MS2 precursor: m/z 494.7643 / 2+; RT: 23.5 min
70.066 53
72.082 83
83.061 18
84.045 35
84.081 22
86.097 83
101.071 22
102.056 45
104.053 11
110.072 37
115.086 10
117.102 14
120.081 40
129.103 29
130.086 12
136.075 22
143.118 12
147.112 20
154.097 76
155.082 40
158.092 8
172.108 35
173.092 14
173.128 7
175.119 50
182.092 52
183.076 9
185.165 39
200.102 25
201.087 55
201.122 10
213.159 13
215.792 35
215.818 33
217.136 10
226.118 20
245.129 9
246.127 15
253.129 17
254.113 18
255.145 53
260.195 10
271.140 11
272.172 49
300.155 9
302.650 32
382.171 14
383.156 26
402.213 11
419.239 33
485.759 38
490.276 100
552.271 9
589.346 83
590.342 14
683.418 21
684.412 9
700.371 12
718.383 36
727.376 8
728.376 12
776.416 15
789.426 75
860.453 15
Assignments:
175.119,y1
272.172,y2
419.239,y3
490.276,y4
589.346,y5
718.383,y6
789.426,y7
860.453,y8
200.102,b2
271.140,b3
158.092,y1-NH3
255.145,y2-NH3
402.213,y3-NH3
700.371,y6-H2O
182.092,b2-H2O
183.076,b2-NH3
253.129,b3-H2O
254.113,b3-NH3
382.171,b4-H2O
383.156,b4-NH3
552.271,b6-H2O
101.071,a1
172.108,a2
485.759,prec-H2O++
173.092,AE-CO internal
201.087,AE internal
245.129,FP internal
300.155,AEV internal
70.066,immonium P
72.082,immonium V
84.045,immonium E-H2O
102.056,immonium E
120.081,immonium F
Suggested sequence: QAAEVAFPR
Confidence: firm, 99%
Other candidates: nothing close
Elemental formula: C44H69N13O13 | Theoretical neutral mass: 987.5138 Da | Precursor mass error: +0.3 ppm | Intensity explained: 62% | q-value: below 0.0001 | Source protein: Sj ts4 protein (EmuJ_000393000, A0A068XWY5) | Organism: Echinococcus multilocularis

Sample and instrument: Taxonomy: Echinococcus multilocularis. Sample conditions: material: metacestode vesicle tissue; method: nanoLC C18, Q Exactive, data-dependent label-free. enzyme=trypsin. Note that fragmentation was by HCD.